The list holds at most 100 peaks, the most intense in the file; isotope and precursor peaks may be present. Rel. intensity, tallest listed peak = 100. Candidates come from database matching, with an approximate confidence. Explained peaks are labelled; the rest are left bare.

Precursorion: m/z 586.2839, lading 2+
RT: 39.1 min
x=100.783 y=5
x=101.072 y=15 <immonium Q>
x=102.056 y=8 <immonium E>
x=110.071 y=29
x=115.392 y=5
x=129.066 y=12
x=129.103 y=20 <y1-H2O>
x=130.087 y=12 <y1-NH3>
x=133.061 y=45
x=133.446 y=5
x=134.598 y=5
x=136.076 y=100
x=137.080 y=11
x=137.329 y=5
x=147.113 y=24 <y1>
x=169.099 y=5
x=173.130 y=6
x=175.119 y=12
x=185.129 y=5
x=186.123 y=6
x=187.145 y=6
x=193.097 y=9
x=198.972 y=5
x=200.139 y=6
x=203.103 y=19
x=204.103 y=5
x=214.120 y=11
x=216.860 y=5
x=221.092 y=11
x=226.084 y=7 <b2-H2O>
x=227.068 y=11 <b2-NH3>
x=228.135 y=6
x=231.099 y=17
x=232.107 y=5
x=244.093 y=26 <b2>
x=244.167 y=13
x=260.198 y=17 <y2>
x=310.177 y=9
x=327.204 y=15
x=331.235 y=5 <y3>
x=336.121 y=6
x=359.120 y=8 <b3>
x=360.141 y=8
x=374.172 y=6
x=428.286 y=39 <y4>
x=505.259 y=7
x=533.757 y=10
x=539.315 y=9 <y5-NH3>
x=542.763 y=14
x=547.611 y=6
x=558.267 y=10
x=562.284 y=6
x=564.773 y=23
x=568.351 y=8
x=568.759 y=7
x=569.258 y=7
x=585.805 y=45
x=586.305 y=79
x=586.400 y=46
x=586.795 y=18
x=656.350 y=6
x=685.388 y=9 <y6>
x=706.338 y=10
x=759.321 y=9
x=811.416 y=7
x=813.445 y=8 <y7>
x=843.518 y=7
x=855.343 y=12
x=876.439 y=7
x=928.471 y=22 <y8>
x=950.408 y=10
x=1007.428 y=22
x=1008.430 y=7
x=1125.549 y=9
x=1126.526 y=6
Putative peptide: DQDQEQPALK (near certain, 99%)
Molecular formula: C48H78N14O20
Calculated monoisotopic mass: 1170.5517 Da
Cleavages seen: 7 of 9
Precursor neutral mass: 1170.553 Da
Residues the ladder does not order: D1-Q2, E5-Q6

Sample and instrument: Cleavage enzyme: trypsin. MS/MS fragmentation: HCD.